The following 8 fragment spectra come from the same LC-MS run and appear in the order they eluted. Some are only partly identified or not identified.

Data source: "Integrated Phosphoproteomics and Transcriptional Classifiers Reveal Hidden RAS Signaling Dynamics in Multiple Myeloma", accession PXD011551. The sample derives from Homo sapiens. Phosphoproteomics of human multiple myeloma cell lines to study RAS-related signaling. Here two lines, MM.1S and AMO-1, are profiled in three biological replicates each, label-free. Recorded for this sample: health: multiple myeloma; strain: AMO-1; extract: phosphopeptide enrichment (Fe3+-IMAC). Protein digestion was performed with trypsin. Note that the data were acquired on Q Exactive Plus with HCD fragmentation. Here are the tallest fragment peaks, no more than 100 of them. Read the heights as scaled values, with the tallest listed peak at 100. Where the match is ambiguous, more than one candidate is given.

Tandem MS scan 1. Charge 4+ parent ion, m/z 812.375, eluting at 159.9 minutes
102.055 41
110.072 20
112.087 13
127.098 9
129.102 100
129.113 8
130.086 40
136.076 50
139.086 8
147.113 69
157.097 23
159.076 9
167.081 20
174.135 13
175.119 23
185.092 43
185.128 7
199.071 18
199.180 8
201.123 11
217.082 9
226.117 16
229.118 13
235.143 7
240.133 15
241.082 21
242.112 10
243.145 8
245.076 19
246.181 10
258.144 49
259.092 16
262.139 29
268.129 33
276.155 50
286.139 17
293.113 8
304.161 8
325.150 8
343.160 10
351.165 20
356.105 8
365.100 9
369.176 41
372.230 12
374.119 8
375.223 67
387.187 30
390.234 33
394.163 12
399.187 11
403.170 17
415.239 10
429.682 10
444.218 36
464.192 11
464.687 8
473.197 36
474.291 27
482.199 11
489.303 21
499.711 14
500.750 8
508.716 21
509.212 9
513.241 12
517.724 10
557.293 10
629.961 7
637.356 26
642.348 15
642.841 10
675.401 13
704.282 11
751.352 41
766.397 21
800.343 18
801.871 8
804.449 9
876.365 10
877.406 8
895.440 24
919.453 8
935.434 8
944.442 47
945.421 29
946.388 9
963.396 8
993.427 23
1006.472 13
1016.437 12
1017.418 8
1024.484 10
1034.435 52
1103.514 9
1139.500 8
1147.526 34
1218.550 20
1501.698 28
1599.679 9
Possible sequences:
- NKDSGSDTASAIIPSTTPSVDS[Phospho]DDESVVKDK selected as M+1 [fairly high]
- NKDSGSDTASAIIPSTTPS[Phospho]VDSDDESVVKDK selected as M+1 [very low]
Assignments under the best match: [(102.06, "imm(E)"), (129.10, "y1-H2O"), (130.09, "y1-NH3"), (147.11, "y1"), (226.12, "b2-NH3"), (243.15, "b2"), (262.14, "y2"), (268.13, "int(PST-H2O)"), (286.14, "int(PST)"), (372.23, "y3-H2O"), (387.19, "int(PSTT)"), (390.23, "y3"), (394.16, "b8-H2O++"), (399.19, "int(PSVD)"), (403.17, "b8++"), (429.68, "b9-H2O++"), (473.20, "b10-H2O++"), (482.20, "b10++"), (489.30, "y4"), (508.72, "b11-H2O++"), (509.21, "b11-NH3++"), (517.72, "b11++"), (675.40, "y6"), (704.28, "b7"), (751.35, "y14-H3PO4++"), (800.34, "y14++"), (801.87, "y15-H3PO4++"), (804.45, "y7"), (876.37, "b9"), (944.44, "y18-H3PO4++"), (963.40, "b10"), (993.43, "y18++"), (1016.44, "b11-H2O"), (1017.42, "b11-NH3"), (1034.44, "b11"), (1103.51, "y10-H3PO4"), (1147.53, "b12"), (1218.55, "y11-H3PO4"), (1501.70, "y14-H3PO4"), (1599.68, "y14")]

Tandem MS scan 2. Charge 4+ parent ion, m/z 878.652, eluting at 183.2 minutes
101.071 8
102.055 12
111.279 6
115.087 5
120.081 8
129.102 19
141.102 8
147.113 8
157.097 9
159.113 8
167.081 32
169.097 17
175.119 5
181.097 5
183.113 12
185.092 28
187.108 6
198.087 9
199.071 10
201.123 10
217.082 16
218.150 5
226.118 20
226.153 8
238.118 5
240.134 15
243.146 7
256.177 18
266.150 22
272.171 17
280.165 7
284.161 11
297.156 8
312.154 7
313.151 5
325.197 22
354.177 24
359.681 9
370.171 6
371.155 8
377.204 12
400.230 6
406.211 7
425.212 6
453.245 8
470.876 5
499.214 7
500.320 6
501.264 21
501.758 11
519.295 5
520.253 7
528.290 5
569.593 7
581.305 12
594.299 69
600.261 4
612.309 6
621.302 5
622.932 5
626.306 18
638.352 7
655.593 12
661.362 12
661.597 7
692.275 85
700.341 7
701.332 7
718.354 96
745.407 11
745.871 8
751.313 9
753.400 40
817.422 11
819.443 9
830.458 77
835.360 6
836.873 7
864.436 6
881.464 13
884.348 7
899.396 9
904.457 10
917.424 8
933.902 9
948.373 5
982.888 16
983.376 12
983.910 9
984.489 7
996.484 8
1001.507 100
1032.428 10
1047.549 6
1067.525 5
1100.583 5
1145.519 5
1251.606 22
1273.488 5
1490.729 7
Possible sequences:
- RVS[Phospho]GPDPKPGSNC[Carbamidomethyl]S[Phospho]PAQSVLSEVPSVPTNGMAK selected as M+1 [medium]
- RVS[Phospho]GPDPKPGS[Phospho]NC[Carbamidomethyl]SPAQSVLSEVPSVPTNGMAK selected as M+1 [very low]
Assignments under the best match: [(101.07, "imm(Q)"), (102.06, "imm(E)"), (129.10, "y1-H2O"), (141.10, "int(PA-CO)"), (147.11, "y1"), (157.10, "int(PS-CO)"), (159.11, "int(SV-CO)"), (167.08, "int(PS-H2O)"), (169.10, "int(PA)"), (185.09, "int(PS)"), (187.11, "int(SV)"), (199.07, "int(SE-H2O)"), (201.12, "y2-NH3"), (217.08, "int(SE)"), (218.15, "y2"), (226.15, "int(PK)"), (256.18, "b2"), (266.15, "int(VPS-H2O)"), (284.16, "int(VPS)"), (297.16, "int(PAQ)"), (313.15, "int(PTN)"), (325.20, "b3-H3PO4"), (359.68, "y7++"), (370.17, "int(PTNG)"), (406.21, "y4"), (520.25, "y5"), (581.31, "int(PKPGSN)"), (594.30, "b6-H3PO4"), (621.30, "y6"), (661.60, "b18+++"), (692.28, "b6"), (700.34, "y7-H2O"), (701.33, "y7-NH3"), (718.35, "y7"), (751.31, "b14-H3PO4++"), (817.42, "y8"), (819.44, "b8-H3PO4"), (835.36, "b16-H3PO4++"), (884.35, "b16++"), (904.46, "y9"), (917.42, "b8"), (948.37, "b17++"), (982.89, "b18-H2O++"), (983.38, "b18-NH3++"), (984.49, "y10-NH3"), (1001.51, "y10"), (1032.43, "b19-H2O++"), (1100.58, "y11")]

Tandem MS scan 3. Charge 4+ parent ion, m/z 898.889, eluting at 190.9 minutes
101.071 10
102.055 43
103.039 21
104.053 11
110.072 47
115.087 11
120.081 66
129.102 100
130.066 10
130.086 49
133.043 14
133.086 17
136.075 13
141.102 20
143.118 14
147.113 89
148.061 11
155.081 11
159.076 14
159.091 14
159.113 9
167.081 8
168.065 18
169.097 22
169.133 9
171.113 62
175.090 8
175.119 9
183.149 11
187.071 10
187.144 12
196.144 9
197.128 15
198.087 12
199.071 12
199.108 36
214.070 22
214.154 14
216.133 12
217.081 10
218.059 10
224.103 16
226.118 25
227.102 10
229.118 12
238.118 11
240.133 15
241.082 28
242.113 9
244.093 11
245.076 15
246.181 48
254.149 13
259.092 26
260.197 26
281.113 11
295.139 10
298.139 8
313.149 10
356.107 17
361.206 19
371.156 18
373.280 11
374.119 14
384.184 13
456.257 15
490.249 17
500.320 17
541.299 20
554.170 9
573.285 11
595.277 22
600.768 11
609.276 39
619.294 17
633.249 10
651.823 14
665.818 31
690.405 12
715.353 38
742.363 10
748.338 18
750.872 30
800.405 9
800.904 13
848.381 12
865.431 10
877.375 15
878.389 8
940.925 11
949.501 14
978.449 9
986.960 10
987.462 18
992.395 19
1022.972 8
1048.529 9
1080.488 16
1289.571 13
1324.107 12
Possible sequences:
- PTGDFDSKPS[Phospho]WADQVEEEGEDDKC[Carbamidomethyl]VTSELLK selected as M+1 [medium]
- PTGDFDS[Phospho]KPSWADQVEEEGEDDKC[Carbamidomethyl]VTSELLK selected as M+1 [very low]
- PTGDFDSKPS[Phospho]WADQ[Deamidated]VEEEGEDDKC[Carbamidomethyl]VTSELLK [very low]
Assignments under the best match: [(101.07, "imm(Q)"), (102.06, "imm(E)"), (120.08, "imm(F)"), (129.10, "y1-H2O"), (130.09, "y1-NH3"), (133.04, "imm(C(cam))"), (147.11, "y1"), (159.09, "imm(W)"), (171.11, "a2"), (187.14, "y3++"), (199.11, "b2"), (238.12, "b3-H2O"), (260.20, "y2"), (371.16, "b4"), (373.28, "y3"), (600.77, "b11-H3PO4++"), (633.25, "b6"), (690.41, "y6"), (848.38, "b8"), (940.93, "y16++"), (949.50, "y8")]

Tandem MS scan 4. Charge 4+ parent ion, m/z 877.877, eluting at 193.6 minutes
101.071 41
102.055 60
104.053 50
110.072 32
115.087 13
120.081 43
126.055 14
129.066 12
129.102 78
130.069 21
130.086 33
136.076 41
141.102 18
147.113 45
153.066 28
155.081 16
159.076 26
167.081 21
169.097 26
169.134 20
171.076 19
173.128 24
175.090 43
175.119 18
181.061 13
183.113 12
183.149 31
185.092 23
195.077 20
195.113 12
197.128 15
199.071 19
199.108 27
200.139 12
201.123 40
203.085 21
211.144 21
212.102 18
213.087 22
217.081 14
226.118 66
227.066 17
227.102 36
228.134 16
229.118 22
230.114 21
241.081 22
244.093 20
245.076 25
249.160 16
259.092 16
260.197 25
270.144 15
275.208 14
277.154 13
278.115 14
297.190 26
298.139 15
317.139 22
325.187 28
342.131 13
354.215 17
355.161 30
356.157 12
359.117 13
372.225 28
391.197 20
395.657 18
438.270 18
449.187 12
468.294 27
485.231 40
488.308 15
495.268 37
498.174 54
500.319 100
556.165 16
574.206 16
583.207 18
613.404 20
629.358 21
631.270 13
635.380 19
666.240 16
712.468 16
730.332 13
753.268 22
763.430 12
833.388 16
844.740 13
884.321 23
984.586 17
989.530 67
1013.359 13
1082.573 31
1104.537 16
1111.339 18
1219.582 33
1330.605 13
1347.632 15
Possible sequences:
- RC[Carbamidomethyl]S[Phospho]VT[Phospho]SMESTVSSGTQTTVQDDPEQFEVIK selected as M+2 [low]
- RC[Carbamidomethyl]S[Phospho]VTS[Phospho]MESTVSSGTQTTVQDDPEQFEVIK selected as M+2 [low]
Assignments under the best match: [(101.07, "imm(Q)"), (102.06, "imm(E)"), (104.05, "imm(M)"), (120.08, "imm(F)"), (129.10, "y1-H2O"), (130.09, "y1-NH3"), (147.11, "y1"), (260.20, "y2"), (317.14, "b2"), (342.13, "int(DPE)"), (355.16, "int(PEQ)"), (359.12, "int(QDD)"), (485.23, "b4-H3PO4"), (488.31, "y4"), (495.27, "y8++"), (556.17, "b8++"), (583.21, "b4"), (631.27, "int(PEQFE)"), (635.38, "y5"), (666.24, "b5-H3PO4"), (753.27, "b6-H3PO4"), (763.43, "y6"), (884.32, "b7-H3PO4"), (989.53, "y8"), (1013.36, "b8-H3PO4"), (1104.54, "y9"), (1111.34, "b8"), (1219.58, "y10"), (1330.61, "y11-NH3"), (1347.63, "y11")]

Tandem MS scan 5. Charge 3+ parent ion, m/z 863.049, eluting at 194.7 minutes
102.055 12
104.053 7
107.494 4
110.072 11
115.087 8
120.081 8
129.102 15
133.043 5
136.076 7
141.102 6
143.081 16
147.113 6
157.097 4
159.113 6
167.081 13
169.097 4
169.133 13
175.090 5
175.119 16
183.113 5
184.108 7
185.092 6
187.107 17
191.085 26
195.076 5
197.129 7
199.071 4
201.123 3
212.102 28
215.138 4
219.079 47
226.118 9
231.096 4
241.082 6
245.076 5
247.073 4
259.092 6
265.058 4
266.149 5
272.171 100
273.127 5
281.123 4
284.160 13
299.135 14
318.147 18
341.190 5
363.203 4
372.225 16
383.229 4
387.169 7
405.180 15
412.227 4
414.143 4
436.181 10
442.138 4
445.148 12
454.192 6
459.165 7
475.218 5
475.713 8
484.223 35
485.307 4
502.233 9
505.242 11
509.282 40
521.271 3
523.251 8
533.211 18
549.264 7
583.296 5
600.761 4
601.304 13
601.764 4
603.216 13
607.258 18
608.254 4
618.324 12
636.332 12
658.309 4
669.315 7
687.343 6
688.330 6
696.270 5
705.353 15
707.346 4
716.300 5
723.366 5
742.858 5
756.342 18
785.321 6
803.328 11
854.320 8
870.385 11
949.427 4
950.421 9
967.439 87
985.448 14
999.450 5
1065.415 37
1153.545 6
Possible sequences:
- SMVSPVPS[Phospho]PTGTISVPNSC[Carbamidomethyl]PAS[Phospho]PR selected as M+2 [low]
- SMVSPVPSPTGT[Phospho]ISVPNSC[Carbamidomethyl]PAS[Phospho]PR selected as M+2 [very low]
- SMVSPVPSPT[Phospho]GTISVPNSC[Carbamidomethyl]PAS[Phospho]PR selected as M+2 [very low]
- SMVSPVPSPTGTIS[Phospho]VPNSC[Carbamidomethyl]PAS[Phospho]PR selected as M+2 [very low]
Assignments under the best match: [(104.05, "imm(M)"), (133.04, "imm(C(cam))"), (141.10, "int(PA-CO)"), (157.10, "int(SP-CO)"), (159.11, "int(VS-CO)"), (167.08, "int(SP-H2O)"), (169.10, "int(PA)"), (169.13, "int(PV-CO)"), (175.12, "y1"), (183.11, "int(IS-H2O)"), (184.11, "int(PN-CO)"), (185.09, "int(SP)"), (187.11, "int(VS)"), (191.09, "a2"), (197.13, "int(PV)"), (201.12, "int(IS)"), (212.10, "int(PN)"), (215.14, "int(TI)"), (219.08, "b2"), (265.06, "int(PS[Phospho])"), (266.15, "int(VSP-H2O)"), (272.17, "y2"), (281.12, "int(PNS-H2O)"), (284.16, "int(VSP)"), (299.14, "int(PNS)"), (318.15, "b3"), (341.19, "y3-H3PO4"), (383.23, "int(VSPV)"), (387.17, "b4-H2O"), (405.18, "b4"), (412.23, "y4-H3PO4"), (459.17, "int(PNSC[Carbamidomethyl])"), (484.22, "b5-H2O"), (502.23, "b5"), (509.28, "y5-H3PO4"), (533.21, "y9++"), (583.30, "b6-H2O"), (601.30, "b6"), (607.26, "y5"), (669.32, "y6-H3PO4"), (756.34, "y7-H3PO4"), (854.32, "y7"), (870.39, "y8-H3PO4"), (967.44, "y9-H3PO4"), (1065.42, "y9"), (1153.55, "y11-H3PO4")]

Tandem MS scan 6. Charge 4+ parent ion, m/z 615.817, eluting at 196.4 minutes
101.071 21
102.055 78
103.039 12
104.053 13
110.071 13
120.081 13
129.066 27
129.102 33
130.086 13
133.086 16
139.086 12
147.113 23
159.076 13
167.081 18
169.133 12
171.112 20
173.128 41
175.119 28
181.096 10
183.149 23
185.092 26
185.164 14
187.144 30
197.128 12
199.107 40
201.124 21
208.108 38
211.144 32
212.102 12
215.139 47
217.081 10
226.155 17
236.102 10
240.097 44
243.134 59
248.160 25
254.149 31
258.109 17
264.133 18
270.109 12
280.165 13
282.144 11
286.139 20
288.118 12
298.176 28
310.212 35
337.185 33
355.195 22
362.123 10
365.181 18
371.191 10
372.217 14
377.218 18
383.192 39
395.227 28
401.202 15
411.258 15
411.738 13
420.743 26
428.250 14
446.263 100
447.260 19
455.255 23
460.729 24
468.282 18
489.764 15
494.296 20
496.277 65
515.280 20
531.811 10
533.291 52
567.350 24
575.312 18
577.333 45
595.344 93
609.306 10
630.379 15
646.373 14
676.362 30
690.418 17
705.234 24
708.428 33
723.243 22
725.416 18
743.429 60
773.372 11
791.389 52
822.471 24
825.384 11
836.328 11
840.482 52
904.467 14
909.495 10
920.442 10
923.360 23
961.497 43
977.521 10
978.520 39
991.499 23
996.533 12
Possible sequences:
- TPSPLVLEGTIEQSS[Phospho]PPLSPTTK selected as M+1 [fairly high]
Assignments: [(101.07, "imm(Q)"), (102.06, "imm(E)"), (129.10, "y1-H2O"), (130.09, "y1-NH3"), (147.11, "y1"), (171.11, "a2"), (181.10, "b2-H2O"), (199.11, "b2"), (248.16, "y2"), (264.13, "int(PSP-H2O)"), (270.11, "int(EGT-H2O)"), (280.17, "int(SPL-H2O)"), (282.14, "int(PSP)"), (286.14, "b3"), (288.12, "int(EGT)"), (298.18, "int(SPL)"), (310.21, "int(PLV)"), (355.20, "a4"), (365.18, "b4-H2O"), (371.19, "int(IEQ)"), (372.22, "y7++"), (383.19, "b4"), (395.23, "int(PSPL)"), (401.20, "int(LEGT)"), (411.74, "y8-H2O++"), (420.74, "y8++"), (428.25, "y4-H2O"), (446.26, "y4"), (455.26, "y9-H3PO4++"), (468.28, "a5"), (494.30, "int(PSPLV)"), (496.28, "b5"), (515.28, "y5-H2O"), (533.29, "y5"), (567.35, "a6"), (577.33, "b6-H2O"), (595.34, "b6"), (646.37, "y6"), (690.42, "b7-H2O"), (708.43, "b7"), (725.42, "y7-H2O"), (743.43, "y7"), (822.47, "y8-H2O"), (840.48, "y8"), (909.50, "y9-H3PO4"), (977.52, "b10-H2O"), (978.52, "b10-H2O isotope"), (996.53, "y10-H3PO4")]

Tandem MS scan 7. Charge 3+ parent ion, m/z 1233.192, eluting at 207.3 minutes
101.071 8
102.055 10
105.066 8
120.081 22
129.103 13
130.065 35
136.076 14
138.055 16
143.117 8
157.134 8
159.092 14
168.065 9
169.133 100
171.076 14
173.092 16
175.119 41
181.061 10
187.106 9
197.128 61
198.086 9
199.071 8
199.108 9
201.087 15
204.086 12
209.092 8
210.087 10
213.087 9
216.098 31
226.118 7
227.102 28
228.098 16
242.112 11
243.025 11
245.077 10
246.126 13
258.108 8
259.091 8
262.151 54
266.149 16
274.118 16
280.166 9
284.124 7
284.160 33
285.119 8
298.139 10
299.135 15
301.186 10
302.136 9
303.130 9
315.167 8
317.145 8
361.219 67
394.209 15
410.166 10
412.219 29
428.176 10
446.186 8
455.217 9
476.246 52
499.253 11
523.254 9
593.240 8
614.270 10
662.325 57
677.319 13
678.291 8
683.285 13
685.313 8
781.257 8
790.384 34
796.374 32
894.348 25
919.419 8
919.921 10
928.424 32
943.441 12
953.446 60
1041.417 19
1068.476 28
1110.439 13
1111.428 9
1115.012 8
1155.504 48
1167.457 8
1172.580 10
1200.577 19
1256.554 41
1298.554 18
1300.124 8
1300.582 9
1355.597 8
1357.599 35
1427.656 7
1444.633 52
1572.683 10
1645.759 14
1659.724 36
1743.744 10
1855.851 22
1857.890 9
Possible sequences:
- SWS[Phospho]DRS[Phospho]IFSGIGSTAEPVSQSTTSDYQWDVSR selected as M+1 [fairly high]
- S[Phospho]WSDRS[Phospho]IFSGIGSTAEPVSQSTTSDYQWDVSR selected as M+1 [very low]
Assignments under the best match: [(101.07, "imm(Q)"), (102.06, "imm(E)"), (120.08, "imm(F)"), (136.08, "imm(Y)"), (159.09, "imm(W)"), (169.13, "int(PV-CO)"), (173.09, "int(TA)"), (175.12, "y1"), (187.11, "int(VS)"), (197.13, "int(PV)"), (198.09, "int(SQ-H2O)"), (199.11, "int(EP-CO)"), (201.09, "int(AE)"), (209.09, "int(EP-H2O)"), (216.10, "int(SQ)"), (227.10, "int(EP)"), (246.13, "a2"), (262.15, "y2"), (266.15, "int(PVS-H2O)"), (274.12, "b2"), (284.12, "int(TAE-H2O)"), (284.16, "int(PVS)"), (285.12, "int(SQS-H2O)"), (298.14, "int(AEP)"), (299.14, "int(QST-H2O)"), (302.14, "int(TAE)"), (303.13, "int(SQS)"), (315.17, "int(VSQ)"), (317.15, "int(QST)"), (361.22, "y3"), (412.22, "int(PVSQ)"), (476.25, "y4"), (499.25, "int(PVSQS)"), (593.24, "b10-H3PO4++"), (614.27, "b5-H3PO4"), (662.33, "y5"), (678.29, "b12-H3PO4++"), (790.38, "y6"), (894.35, "b7-H3PO4"), (919.42, "y16-H2O++"), (919.92, "y16-NH3++"), (928.42, "y16++"), (953.45, "y7"), (1041.42, "b8-H3PO4"), (1068.48, "y8"), (1155.50, "y9"), (1256.55, "y10"), (1298.55, "b11-H3PO4"), (1357.60, "y11"), (1444.63, "y12"), (1572.68, "y13"), (1659.72, "y14"), (1743.74, "b16-H3PO4"), (1855.85, "y16")]

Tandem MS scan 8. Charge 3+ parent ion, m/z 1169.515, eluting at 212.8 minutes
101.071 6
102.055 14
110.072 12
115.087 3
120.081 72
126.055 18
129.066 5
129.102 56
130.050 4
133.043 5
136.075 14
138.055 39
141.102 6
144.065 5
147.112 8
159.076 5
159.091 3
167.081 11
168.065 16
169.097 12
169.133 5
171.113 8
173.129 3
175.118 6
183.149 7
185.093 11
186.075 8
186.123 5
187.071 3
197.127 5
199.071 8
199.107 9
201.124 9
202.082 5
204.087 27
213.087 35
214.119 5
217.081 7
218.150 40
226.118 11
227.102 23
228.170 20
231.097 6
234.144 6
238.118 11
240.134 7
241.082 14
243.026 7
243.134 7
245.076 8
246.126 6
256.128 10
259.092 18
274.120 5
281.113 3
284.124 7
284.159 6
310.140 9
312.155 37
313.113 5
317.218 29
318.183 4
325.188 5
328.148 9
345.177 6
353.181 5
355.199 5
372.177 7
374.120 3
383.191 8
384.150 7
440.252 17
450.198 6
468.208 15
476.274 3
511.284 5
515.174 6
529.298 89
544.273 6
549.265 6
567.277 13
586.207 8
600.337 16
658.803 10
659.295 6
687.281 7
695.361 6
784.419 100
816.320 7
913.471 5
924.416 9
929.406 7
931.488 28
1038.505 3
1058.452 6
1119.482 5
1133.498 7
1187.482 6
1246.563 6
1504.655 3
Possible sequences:
- IGFPETTEEELEEIASENS[Phospho]DC[Carbamidomethyl]IFPSAPDVKA selected as M+2 [low]
- IGFPETTEEELEEIAS[Phospho]ENSDC[Carbamidomethyl]IFPSAPDVKA selected as M+2 [very low]
- IGFPETTEEELEEIAS[Phospho]EN[Deamidated]SDC[Carbamidomethyl]IFPSAPDVKA selected as M+1 [very low]
Assignments under the best match: [(102.06, "imm(E)"), (120.08, "imm(F)"), (133.04, "imm(C(cam))"), (171.11, "b2"), (201.12, "y2-NH3"), (218.15, "y2"), (238.12, "int(PSA-H2O)"), (256.13, "int(PSA)"), (284.12, "int(APD)"), (310.14, "int(PET-H2O)"), (312.16, "int(PDV)"), (317.22, "y3"), (318.18, "b3"), (328.15, "int(PET)"), (353.18, "int(PSAP)"), (372.18, "int(EEL)"), (383.19, "int(APDV)"), (440.25, "int(PDVK)"), (468.21, "int(PSAPD)"), (511.28, "y5-H2O"), (529.30, "y5"), (544.27, "b5"), (567.28, "int(PSAPDV)"), (600.34, "y6"), (687.28, "int(PETTEE)"), (784.42, "y8"), (913.47, "y9-H2O"), (931.49, "y9"), (1133.50, "b10"), (1504.66, "b13")]